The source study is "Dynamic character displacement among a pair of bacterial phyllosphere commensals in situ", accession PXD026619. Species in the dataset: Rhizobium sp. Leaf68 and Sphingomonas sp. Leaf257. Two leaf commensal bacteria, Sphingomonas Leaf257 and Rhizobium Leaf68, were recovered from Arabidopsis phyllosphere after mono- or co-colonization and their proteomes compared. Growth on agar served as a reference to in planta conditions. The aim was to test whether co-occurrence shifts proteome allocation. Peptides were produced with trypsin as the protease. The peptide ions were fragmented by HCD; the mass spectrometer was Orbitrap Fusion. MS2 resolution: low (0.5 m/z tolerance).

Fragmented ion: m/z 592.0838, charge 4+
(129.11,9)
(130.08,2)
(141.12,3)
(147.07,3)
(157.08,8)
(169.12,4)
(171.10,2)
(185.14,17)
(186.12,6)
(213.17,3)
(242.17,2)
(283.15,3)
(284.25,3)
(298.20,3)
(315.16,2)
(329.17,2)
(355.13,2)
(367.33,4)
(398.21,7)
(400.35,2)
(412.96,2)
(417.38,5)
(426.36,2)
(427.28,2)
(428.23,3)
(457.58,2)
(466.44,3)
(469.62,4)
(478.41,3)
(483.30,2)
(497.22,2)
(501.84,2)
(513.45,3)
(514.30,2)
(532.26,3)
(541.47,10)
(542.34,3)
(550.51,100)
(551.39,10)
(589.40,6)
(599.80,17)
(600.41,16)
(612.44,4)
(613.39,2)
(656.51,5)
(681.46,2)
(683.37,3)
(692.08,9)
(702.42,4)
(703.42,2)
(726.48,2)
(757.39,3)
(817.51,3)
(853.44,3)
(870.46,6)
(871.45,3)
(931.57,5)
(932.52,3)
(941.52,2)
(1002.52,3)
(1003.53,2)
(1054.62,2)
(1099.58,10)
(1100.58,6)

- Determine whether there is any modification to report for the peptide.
  Modifications to report: none.

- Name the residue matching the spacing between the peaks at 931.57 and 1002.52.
  The spacing comes out at 70.95. That corresponds to alanine (A), residue mass 71.04.

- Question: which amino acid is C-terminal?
  Lysine [K].

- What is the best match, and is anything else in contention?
  GKEILANSGLAIVPANDLGDAAKK
Match probability: 99%
Also possible: nothing close

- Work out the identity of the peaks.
  129.11 y(1)-H2O, 147.07 y(1), 169.12 b(2)-NH3, 315.16 b(3), 417.38 y(4), 428.23 b(4), 501.84 y(10)++, 532.26 y(5), 550.51 y(11)++, 589.40 y(6), 599.80 y(12)++, 612.44 b(6), 613.39 b(6) iso1, 656.51 y(13)++, 692.08 y(14)++, 702.42 y(7), 703.42 y(7) iso1, 817.51 y(8), 853.44 b(9)-NH3, 870.46 b(9), 871.45 b(9) iso1, 931.57 y(9), 932.52 y(9) iso1, 1002.52 y(10), 1003.53 y(10) iso1, 1054.62 b(11), 1099.58 y(11), 1100.58 y(11) iso1

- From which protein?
  Succinate--CoA ligase [ADP-forming] subunit beta (sucC, A0A147IW44, Sphingomonas sanguinis), residues 367 to 390 (shared; other genes: 1).

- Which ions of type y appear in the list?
  y1, y4, y5, y6, y7, y8, y9, y10, y11, y12, y13 and y14.

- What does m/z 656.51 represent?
  The peak at m/z 656.51 is assigned to y(13)++, which represents the last 13 residues (IVPANDLGDAAKK), charge 2+.

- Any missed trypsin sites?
  The enzyme failed to cut after K2 and K23, giving a count of 2.